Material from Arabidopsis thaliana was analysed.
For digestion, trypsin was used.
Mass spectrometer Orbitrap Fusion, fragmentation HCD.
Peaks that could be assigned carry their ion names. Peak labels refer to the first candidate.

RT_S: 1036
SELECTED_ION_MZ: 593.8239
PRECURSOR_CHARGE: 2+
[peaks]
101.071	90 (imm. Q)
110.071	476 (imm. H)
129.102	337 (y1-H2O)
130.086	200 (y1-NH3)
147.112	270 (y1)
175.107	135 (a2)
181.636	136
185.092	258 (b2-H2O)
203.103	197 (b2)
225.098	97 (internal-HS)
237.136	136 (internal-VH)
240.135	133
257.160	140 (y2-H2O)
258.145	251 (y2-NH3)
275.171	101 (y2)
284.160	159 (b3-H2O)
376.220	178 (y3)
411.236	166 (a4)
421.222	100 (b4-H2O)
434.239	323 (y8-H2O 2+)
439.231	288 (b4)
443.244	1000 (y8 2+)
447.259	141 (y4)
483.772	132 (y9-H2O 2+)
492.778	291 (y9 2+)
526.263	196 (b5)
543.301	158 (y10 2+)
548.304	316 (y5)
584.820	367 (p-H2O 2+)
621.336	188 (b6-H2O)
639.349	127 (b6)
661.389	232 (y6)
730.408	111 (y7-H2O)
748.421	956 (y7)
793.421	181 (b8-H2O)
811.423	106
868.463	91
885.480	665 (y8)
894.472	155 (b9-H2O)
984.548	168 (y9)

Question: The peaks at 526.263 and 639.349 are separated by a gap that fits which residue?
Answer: The residue matching the gap of 113.086 is leucine or isoleucine (L/I), residue mass 113.084.

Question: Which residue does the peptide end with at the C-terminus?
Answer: Lysine (K)

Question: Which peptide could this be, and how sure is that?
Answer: TTVHSITATQK
Match probability: 0.99

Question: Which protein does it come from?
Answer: Glyceraldehyde-3-phosphate dehydrogenase GAPC2, cytosolic (GAPC2, Q9FX54), residues 180 to 190 (not unique: other genes encoding it, 6).